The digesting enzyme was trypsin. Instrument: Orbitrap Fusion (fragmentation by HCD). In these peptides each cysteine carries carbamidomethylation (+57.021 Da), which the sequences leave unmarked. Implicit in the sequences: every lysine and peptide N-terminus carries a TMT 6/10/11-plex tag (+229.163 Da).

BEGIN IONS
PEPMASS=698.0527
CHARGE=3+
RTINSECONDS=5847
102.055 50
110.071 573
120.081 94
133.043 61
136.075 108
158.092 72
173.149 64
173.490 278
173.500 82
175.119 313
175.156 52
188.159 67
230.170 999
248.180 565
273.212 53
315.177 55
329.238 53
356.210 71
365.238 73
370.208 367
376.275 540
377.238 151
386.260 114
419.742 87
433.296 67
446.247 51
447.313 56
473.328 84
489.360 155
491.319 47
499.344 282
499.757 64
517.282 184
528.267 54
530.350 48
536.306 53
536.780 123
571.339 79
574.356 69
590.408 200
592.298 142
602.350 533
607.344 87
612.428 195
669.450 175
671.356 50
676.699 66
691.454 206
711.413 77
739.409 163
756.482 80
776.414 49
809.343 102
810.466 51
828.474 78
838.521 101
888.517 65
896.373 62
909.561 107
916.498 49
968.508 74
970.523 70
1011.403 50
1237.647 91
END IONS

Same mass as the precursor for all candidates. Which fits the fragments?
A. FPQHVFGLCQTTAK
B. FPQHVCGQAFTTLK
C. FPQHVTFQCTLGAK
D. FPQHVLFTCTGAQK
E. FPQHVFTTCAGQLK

B, that is, FPQHVCGQAFTTLK. Series b and y, matched ions: 7 for A, 14 for B, 7 for C, 6 for D and 7 for E.

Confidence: very high
Ions assigned: intact tag at 230.17 | H immonium at 110.07 | y1 at 376.28 | b3 at 602.35 | b4(2+) at 370.21 | y4 at 691.45 | y3 at 590.41 | b4 at 739.41 | y2 at 489.36 | b1 at 377.24 | b8(2+) at 592.30 | y6 at 909.56 | y5 at 838.52 | F immonium at 120.08 | y9-NH3 at 1237.65 | b5(2+) at 419.74 | a4 at 711.41 | a3 at 574.36 | b6(2+) at 499.76 | C(cam) immonium at 133.04 | b7(2+) at 528.27